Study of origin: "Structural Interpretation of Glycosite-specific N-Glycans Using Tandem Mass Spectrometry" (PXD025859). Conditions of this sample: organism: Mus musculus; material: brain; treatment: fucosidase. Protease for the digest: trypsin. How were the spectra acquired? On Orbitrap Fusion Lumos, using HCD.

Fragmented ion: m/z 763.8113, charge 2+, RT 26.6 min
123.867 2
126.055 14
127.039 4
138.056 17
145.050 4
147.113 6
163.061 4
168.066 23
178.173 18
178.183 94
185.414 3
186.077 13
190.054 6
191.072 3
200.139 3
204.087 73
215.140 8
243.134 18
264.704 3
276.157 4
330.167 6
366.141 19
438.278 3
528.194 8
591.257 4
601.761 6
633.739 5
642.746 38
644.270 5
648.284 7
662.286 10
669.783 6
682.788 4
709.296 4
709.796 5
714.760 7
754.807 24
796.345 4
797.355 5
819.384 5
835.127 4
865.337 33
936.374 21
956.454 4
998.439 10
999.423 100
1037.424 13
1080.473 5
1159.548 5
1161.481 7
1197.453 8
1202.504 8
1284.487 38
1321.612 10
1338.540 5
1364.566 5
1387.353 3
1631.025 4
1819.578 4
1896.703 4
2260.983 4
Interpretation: LESC(+57.02)TAGC(+57.02)GGEEEK
How sure: high
Chemical formula: C58H95N17O27S2 | Intensity explained: 31% | Cleavages seen: 8 of 13 | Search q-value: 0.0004 | Protein match: Oxysterol-binding protein 2 (Osbp2, Q5QNQ6) | Protein positions: 850-863 | Protein's organism: Mus musculus | Order not shown by the fragments: L1-E2, G7-C8, G9-E12
Labelled peaks: 147.113 y1, 215.140 a2, 243.134 b2, 276.157 y2, 330.167 b3, 633.739 y12-H2O^2+, 642.746 y12^2+, 644.270 b6-H2O, 648.284 y6, 662.286 b6, 754.807 parent-H2O^2+, 865.337 y8, 936.374 y9, 1037.424 y10, 1197.453 y11, 1284.487 y12